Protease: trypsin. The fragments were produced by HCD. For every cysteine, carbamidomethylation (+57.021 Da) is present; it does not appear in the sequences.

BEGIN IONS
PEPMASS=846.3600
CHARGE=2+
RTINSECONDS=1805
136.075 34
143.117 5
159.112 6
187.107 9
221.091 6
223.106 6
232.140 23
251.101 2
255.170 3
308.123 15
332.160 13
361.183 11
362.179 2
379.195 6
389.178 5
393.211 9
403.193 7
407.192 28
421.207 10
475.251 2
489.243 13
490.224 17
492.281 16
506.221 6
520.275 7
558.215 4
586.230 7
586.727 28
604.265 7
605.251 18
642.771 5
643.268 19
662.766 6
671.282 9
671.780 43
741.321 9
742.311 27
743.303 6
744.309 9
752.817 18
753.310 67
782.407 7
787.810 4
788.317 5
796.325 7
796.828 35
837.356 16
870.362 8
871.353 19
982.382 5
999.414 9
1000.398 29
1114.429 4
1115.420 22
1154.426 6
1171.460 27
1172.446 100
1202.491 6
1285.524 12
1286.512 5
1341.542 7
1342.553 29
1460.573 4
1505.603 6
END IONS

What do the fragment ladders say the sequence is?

Since the precursor at m/z 846.3600 has charge 2+, its neutral mass is 1690.705 Da.

We read the y series from the C-terminus, starting from water plus a proton (19.018):
y2 232.140: +213.122 = a gap that may be G + R, or N + V (this step gives no order)
y3 361.183: +129.043 = E
y4 490.224: +129.041 = maybe E
y5 605.251: +115.027 = D
y6 742.311: +137.060 = H
y7 871.353: +129.042 = E
y8 1000.398: +129.045 = E
y9 1115.420: +115.022 = D
y10 1172.446: +57.026 = G
y11 1285.524: +113.078 = L/I
y12 1342.553: +57.029 = G
y13 1505.603: +163.050 = Y
Going from the last y ion to the whole peptide (MH+): 186.11 = a gap that may be S + V (this step gives no order)

b ladder as read from the N-terminus, with a proton (1.007) as the base:
b2 187.107: +186.100 = a gap that may be S + V (this step gives no order)
b4 407.192: +220.085 = a gap that may be G + Y (this step gives no order)
b5 520.275: +113.083 = L/I
b 1202.491: +682.216 = a gap (residues unknown)
b 1460.573: +258.082 = maybe E + E
From the final b ion to the whole peptide (MH+ minus water): 213.13 = a gap that may be G + R, or N + V (this step gives no order)

Putting the steps together: <186.100>YGLGDEEHD<129.041>E<213.122>. This is not a full sequence. Mass does not tell L from I, so L stands for either.

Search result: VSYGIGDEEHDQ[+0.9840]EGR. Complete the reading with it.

Gap 186.100 -> VS (186.100)
Gap 129.041 -> Q[+0.9840] (129.043)
Gap 213.122 -> GR (213.123)
The whole peptide comes to 1690.707 Da, against 1690.705 measured.

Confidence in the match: firm
Explained peaks: 232.140 = y2 +GR | 361.183 = y3 +E | 490.224 = y4 +Q[+0.9840] | 605.251 = y5 +D | 742.311 = y6 +H | 871.353 = y7 +E | 1000.398 = y8 +E | 1115.420 = y9 +D | 558.215 = y9++ | 1172.446 = y10 +G | 586.727 = y10++ | 1285.524 = y11 +I | 643.268 = y11++ | 1342.553 = y12 +G | 671.780 = y12++ | 1505.603 = y13 +Y | 753.310 = y13++ | 796.828 = y14++ +S | 187.107 = b2 +VS | 407.192 = b4 +YG | 520.275 = b5 +I | 1202.491 = b11 | 1460.573 = b13 +Q[+0.9840]E | 982.382 = y8-H2O | 1154.426 = y10-H2O | 662.766 = y12-H2O++ | 744.309 = y13-H2O++ | 788.317 = y14-NH3++ | 332.160 = b3-H2O | 389.178 = b4-H2O | 159.112 = a2 | 379.195 = a4 | 492.281 = a5 | 837.356 = parent-H2O++ | 221.091 = YG internal | 223.106 = SY-CO internal | 251.101 = SY internal | 308.123 = SYG internal | 421.207 = SYGI internal | 136.075 = immonium Y